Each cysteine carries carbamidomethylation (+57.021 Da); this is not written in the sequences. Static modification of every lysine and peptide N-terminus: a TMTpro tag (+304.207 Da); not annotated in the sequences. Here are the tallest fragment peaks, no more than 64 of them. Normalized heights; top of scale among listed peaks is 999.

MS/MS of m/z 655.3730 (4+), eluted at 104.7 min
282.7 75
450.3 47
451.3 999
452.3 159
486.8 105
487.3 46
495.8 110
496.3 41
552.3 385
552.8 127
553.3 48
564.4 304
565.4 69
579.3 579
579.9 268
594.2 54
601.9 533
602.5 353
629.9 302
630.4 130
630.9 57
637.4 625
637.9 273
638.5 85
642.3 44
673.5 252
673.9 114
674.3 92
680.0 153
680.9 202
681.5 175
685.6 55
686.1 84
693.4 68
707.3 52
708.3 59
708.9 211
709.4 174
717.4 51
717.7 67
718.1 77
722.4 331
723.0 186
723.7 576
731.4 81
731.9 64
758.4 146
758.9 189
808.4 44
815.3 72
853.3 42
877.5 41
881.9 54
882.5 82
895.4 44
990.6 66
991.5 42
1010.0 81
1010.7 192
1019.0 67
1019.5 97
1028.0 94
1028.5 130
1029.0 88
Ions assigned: 451.3 is y1, 564.4 is y2, 282.7 is y2^2+, 693.4 is y3, 579.3 is y7^2+, 629.9 is y8^2+, 673.5 is y9^2+, 708.9 is y10^2+, 877.5 is b5, 990.6 is b6, 552.3 is b7^2+, 601.9 is b8^2+, 637.4 is b9^2+, 680.9 is b10^2+, 731.4 is b11^2+, 808.4 is b13^2+, 881.9 is b14^2+, 1028.5 is b16^2+, 722.4 is b11-H2O^2+, 1019.0 is b16-H2O^2+, 758.4 is b4-H2O or y11^2+, 452.3 is y1 M+1, 565.4 is y2 M+1, 991.5 is b6 M+1
Putative IDs: {"LWDGTLLVASTPGFYEIK": "99%"}
Modified residues: only the fixed ones
Monoisotopic mass: 2617.4653 Da
Explained intensity: 55%
Backbone bonds with an ion: 12 of 17
Protein: Uncharacterized protein (KY5_2764c, A0A291Q836)
Position in protein: 188-205
Order not fixed by the main ion series: L1-T5, P12-G13

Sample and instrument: The biological material was derived from Streptomyces formicae. Conditions of this sample: material: whole-cell biomass; medium: SFM agar; time: 5 days growth. The digesting enzyme was trypsin. For these measurements the instrument was Orbitrap Eclipse and fragmentation was done by CID. Fragment masses are of low resolution, good to about 0.5 m/z.